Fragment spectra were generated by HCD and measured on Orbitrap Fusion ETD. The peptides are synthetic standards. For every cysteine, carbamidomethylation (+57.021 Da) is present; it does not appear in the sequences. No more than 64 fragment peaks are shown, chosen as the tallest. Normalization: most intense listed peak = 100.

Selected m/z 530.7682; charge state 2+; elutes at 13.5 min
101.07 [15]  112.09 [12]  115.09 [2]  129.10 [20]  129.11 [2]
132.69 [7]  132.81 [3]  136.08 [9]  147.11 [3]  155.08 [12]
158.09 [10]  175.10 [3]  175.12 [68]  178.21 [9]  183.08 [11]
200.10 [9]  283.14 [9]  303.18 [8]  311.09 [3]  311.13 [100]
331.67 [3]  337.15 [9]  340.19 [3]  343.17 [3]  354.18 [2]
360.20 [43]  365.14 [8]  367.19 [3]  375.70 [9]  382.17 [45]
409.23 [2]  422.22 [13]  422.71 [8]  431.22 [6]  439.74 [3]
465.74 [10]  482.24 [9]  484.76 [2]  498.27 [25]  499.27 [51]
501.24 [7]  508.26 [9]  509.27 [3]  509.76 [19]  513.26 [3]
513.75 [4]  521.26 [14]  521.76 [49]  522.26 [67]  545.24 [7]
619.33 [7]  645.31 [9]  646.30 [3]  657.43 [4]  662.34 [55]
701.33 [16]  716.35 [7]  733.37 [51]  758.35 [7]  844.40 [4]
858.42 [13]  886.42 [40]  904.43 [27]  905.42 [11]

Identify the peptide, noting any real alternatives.
- [Gln->pyro-Glu]-QAQAYRGQR (0.99)

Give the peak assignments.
{"311.13": "b(3)+", "175.12": "y(1)+", "522.26": "precursor-NH3++", "662.34": "y(5)-NH3+", "499.27": "y(4)-NH3+", "733.37": "y(6)-NH3+", "521.76": "precursor-H2O++", "382.17": "b(4)+", "360.20": "y(3)+", "886.42": "b(8)+", "701.33": "b(6)+", "101.07": "Q immonium", "858.42": "a(8)+", "155.08": "a(2)+", "112.09": "R-NH3 immonium", "183.08": "b(2)+", "158.09": "y(1)-NH3+", "375.70": "y(6)++", "200.10": "int(AQ)", "283.14": "a(3)+", "136.08": "Y immonium", "365.14": "b(4)-NH3+", "303.18": "y(2)+", "545.24": "b(5)+", "758.35": "b(7)+", "431.22": "y(7)-NH3++", "439.74": "y(7)++", "340.19": "y(5)++", "331.67": "y(5)-NH3++", "367.19": "y(6)-NH3++", "343.17": "y(3)-NH3+", "354.18": "a(4)+", "129.11": "R immonium"}

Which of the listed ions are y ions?
y1, y2, y3, y5, y6 and y7.

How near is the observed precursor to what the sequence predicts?
Since the calculated m/z is 530.7678, the error works out to +0.8 ppm.